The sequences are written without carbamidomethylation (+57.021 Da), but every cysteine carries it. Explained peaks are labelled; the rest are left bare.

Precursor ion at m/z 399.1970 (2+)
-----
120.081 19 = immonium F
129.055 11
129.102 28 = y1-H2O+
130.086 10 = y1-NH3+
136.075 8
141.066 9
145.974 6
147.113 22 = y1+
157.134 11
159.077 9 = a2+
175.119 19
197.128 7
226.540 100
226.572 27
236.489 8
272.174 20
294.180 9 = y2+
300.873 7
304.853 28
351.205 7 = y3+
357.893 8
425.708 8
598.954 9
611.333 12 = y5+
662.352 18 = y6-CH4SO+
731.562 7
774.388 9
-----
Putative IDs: {"ADM(ox)LGFK": "very strong"}
PTMs: oxidation on M3
Molecular formula: C35H56N8O11S
Precursor mass error: +0.7 ppm
Share of listed intensity explained: 31%
Observed mass: 796.379 Da
Order taken from the database: A1-D2, M3-L4

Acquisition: The biological material was derived from Fomitopsis pinicola. The peptides come from proteins digested with trypsin. Mass spectrometer used: Orbitrap Exploris 480.